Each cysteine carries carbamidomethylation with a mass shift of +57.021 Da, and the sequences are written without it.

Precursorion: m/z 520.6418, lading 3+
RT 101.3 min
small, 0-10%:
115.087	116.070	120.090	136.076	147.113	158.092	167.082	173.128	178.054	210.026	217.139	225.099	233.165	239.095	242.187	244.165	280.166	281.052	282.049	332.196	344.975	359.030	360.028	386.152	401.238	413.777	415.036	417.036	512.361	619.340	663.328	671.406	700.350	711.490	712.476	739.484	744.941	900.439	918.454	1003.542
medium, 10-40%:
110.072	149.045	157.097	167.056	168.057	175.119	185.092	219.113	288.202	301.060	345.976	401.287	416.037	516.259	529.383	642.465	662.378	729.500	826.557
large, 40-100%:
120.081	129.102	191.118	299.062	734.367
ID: AFIMRDPSLKILR
Confidence: 0.99
Mods: none | Chemical formula: C71H122N20O17S | Theoretical neutral mass: 1558.9018 Da | Source protein: Uncharacterized protein (LtaPh_2409100, A0A640KI98) | Organism: Leishmania tarentolae
Fragment ions: immonium F 120.08; b6 734.37; a2 191.12; y4 529.38; y1 175.12; y3 401.29; y6 729.50; b2 219.11; y5 642.47; internal PS 185.09; internal PS-CO 157.10; internal IMRD 516.26; y7 826.56; y2 288.20; b8 918.45; internal PS-H2O 167.08; b3 332.20; b5 619.34; y11 2+ 671.41; internal LK 242.19; y1-NH3 158.09; b8-H2O 900.44; y7 2+ 413.78; y6-NH3 712.48; y4-NH3 512.36; y12 2+ 744.94; y6-H2O 711.49

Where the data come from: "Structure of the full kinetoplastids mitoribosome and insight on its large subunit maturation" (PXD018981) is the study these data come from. Organisms in this study: Leishmania tarentolae and Trypanosoma cruzi cruzi. For digestion, trypsin was used. How were the spectra acquired? On Q Exactive, using HCD.